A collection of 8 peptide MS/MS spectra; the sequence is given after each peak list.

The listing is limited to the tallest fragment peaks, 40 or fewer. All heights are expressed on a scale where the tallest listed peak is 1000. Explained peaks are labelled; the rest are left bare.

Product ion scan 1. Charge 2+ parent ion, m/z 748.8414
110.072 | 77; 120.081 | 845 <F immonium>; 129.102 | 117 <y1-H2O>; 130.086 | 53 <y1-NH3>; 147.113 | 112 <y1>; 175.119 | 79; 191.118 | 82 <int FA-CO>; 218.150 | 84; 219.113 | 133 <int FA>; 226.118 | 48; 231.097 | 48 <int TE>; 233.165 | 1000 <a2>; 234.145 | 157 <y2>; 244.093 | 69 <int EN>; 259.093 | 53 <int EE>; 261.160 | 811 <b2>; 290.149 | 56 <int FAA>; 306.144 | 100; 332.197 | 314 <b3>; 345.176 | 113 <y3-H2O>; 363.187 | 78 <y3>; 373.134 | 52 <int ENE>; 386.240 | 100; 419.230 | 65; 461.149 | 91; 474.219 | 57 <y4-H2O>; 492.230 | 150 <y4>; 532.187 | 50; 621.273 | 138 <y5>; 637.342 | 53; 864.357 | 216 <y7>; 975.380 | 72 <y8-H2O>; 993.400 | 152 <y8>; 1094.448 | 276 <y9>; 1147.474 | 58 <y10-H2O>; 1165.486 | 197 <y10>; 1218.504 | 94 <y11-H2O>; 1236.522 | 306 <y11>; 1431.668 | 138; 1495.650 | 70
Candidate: LFAATENEEEESK
Confidence: secure
Not ruled out: none
Modifications: none
Calculated mass: 1495.6678 Da
Precursor mass error: +0.3 ppm

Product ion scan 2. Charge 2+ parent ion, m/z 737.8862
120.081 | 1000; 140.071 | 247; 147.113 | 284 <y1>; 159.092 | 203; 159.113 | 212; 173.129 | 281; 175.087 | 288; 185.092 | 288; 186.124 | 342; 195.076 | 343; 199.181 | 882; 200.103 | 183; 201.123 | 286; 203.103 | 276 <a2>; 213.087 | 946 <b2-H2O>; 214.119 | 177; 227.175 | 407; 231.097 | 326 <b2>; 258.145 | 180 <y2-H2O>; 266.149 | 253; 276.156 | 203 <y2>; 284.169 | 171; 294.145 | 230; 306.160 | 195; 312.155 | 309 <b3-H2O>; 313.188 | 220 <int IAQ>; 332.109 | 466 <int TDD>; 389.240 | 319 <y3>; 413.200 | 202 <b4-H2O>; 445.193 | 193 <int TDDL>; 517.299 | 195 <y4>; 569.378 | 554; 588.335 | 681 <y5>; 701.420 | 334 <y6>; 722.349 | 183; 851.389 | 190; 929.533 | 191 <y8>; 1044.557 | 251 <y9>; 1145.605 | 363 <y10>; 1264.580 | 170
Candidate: ETVTDDLIAQLEK
Confidence: secure
Not ruled out: none
Modifications: none
Calculated mass: 1473.7563 Da
Precursor mass error: +1.1 ppm

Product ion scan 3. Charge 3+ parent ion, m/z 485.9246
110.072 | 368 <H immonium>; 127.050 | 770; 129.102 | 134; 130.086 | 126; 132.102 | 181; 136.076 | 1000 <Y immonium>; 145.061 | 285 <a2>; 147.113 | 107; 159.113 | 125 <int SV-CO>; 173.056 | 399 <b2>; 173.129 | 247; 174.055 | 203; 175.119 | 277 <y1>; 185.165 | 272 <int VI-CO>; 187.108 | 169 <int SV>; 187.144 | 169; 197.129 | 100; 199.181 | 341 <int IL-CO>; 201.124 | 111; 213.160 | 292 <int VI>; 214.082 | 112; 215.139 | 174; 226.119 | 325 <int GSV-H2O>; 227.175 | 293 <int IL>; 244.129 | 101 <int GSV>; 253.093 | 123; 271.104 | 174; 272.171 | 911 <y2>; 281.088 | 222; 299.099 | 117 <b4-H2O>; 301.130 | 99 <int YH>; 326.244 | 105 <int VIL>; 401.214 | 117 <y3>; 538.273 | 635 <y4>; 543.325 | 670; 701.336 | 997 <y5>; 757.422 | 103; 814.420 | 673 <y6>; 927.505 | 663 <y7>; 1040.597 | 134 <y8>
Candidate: GDGSVILIYHEPR
Confidence: secure
Not ruled out: none
Modifications: none
Calculated mass: 1454.7518 Da
Precursor mass error: +0.1 ppm

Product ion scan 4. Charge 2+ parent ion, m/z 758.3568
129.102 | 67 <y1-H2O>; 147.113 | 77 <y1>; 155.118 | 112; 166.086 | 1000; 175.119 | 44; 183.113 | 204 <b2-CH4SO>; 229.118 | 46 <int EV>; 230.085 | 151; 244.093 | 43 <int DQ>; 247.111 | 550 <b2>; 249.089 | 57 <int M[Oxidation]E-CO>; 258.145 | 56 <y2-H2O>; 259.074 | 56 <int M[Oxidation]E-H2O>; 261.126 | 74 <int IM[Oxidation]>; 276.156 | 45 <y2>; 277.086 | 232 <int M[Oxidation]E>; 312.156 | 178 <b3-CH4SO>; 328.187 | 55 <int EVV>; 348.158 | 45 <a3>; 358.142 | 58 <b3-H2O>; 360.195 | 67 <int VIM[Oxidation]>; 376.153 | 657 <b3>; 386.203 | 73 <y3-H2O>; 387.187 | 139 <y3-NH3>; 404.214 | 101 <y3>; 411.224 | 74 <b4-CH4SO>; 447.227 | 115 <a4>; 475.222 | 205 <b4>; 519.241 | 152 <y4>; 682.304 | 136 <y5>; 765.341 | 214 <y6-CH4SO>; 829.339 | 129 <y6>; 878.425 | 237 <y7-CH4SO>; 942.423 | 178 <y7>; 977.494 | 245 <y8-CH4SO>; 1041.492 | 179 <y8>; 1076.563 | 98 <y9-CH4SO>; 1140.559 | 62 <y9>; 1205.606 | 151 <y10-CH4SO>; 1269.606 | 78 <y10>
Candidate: VM[Oxidation]EVVIM[Oxidation]YDQEK
Confidence: secure
Not ruled out: none
Modifications: oxidation on M2 and oxidation on M7
Calculated mass: 1514.6997 Da
Precursor mass error: -0.4 ppm

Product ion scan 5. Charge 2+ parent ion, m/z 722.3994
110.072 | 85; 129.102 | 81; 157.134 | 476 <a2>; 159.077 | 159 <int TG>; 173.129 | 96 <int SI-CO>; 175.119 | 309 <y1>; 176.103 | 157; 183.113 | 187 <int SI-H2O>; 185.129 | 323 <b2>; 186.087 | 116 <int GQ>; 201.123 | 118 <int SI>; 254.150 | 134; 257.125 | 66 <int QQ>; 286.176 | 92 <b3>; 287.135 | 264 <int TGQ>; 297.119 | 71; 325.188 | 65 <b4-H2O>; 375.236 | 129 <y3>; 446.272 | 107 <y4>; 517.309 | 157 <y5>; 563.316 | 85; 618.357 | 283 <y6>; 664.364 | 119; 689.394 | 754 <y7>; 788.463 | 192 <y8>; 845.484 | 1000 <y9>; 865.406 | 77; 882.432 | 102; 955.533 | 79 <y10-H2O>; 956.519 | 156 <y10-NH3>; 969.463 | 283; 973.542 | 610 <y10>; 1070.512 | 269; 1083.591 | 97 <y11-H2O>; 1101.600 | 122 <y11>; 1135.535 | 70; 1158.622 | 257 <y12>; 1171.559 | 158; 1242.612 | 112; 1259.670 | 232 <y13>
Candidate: AITGQQGVATAASIR
Confidence: secure
Not ruled out: none
Modifications: none
Calculated mass: 1442.7841 Da
Precursor mass error: +0.1 ppm

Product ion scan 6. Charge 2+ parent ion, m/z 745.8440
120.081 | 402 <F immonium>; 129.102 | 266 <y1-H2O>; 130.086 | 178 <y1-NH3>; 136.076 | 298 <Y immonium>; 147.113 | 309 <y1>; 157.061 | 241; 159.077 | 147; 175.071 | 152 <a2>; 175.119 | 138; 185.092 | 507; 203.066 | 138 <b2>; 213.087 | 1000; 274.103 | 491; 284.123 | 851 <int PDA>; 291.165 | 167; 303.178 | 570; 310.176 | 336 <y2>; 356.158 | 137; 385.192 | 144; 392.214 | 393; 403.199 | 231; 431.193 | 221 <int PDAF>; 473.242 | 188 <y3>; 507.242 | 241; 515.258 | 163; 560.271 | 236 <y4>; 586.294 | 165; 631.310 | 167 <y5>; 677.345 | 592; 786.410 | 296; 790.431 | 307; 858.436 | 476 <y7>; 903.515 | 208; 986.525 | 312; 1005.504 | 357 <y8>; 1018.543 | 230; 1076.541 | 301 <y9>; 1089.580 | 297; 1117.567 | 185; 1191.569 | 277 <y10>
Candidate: SDPDAFINASYYK
Confidence: secure
Not ruled out: none
Modifications: none
Calculated mass: 1489.6725 Da
Precursor mass error: +0.6 ppm

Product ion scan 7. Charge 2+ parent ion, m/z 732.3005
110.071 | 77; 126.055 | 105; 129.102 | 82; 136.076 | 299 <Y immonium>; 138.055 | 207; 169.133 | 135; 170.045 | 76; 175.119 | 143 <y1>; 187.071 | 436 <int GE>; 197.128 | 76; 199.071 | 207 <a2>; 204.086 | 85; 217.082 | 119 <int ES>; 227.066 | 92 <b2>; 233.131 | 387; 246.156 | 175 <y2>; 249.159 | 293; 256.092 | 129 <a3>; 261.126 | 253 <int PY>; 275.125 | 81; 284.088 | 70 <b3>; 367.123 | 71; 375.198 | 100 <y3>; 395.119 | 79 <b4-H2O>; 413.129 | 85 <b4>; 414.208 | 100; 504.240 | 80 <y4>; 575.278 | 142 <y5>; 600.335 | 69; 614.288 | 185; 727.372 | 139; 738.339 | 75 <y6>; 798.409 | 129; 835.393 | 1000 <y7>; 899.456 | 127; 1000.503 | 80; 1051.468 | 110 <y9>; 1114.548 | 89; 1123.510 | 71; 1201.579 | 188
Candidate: [Gln->pyro-Glu]-QDGESEPYAEEAR
Confidence: secure
Not ruled out: none
Modifications: cyclisation to pyroglutamate on the N-terminus
Calculated mass: 1462.5848 Da
Precursor mass error: +1.1 ppm

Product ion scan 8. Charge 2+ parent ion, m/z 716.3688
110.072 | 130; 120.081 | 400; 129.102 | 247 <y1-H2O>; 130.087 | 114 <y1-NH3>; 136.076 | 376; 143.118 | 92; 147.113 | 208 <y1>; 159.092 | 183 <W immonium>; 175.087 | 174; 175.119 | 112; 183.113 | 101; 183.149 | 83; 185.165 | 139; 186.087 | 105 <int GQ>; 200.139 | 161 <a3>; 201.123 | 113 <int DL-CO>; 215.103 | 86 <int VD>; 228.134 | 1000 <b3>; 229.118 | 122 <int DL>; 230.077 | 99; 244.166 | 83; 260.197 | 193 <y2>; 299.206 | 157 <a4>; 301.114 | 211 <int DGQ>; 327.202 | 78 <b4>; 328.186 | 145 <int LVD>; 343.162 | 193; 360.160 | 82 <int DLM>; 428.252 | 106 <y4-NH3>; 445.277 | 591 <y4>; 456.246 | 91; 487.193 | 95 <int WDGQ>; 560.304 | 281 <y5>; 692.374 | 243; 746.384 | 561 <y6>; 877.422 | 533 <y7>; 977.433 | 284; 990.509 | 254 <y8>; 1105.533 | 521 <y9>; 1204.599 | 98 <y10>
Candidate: GGLVDLMWDGQLK
Confidence: secure
Not ruled out: none
Modifications: none
Calculated mass: 1430.7228 Da
Precursor mass error: +0.2 ppm

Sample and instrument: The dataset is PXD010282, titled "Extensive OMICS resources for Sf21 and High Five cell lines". Species in the dataset: Spodoptera frugiperda and Trichoplusia ni. Proteins were cut into peptides with trypsin. These are deconvoluted peaks, so an ion of higher charge, the precursor included, can appear at its 1+ m/z.